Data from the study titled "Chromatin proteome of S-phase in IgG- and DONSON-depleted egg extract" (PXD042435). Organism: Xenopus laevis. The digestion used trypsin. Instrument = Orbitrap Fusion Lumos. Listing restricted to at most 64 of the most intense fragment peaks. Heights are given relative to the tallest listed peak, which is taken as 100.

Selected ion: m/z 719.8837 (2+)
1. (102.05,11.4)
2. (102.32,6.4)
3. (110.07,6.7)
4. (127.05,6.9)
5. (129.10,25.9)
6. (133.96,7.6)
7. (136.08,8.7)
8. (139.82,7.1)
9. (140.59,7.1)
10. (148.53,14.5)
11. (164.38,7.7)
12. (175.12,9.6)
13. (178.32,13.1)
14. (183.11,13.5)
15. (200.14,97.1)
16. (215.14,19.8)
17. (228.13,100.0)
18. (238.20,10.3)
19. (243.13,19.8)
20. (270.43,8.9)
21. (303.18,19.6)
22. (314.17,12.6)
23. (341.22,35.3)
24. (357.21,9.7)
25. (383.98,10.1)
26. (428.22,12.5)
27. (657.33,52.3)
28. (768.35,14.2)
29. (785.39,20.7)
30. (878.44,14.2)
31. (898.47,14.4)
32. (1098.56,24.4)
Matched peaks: {"y1": 175.12, "y2": 303.18, "y5": 657.33, "y6": 785.39, "y7": 898.47, "y9": 1098.56, "b2": 228.13, "b3": 341.22, "a2": 200.14, "int IE-CO": 215.14, "int IE": 243.13, "int IEA": 314.17, "imm. E": 102.05}
Proposed peptide: NLIEAIQPQEQR (near certain)
Modifications: none
Mass error: -3.3 ppm
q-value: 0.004
Order not fixed by the main ion series: N1-L2, E4-A5, P8-E10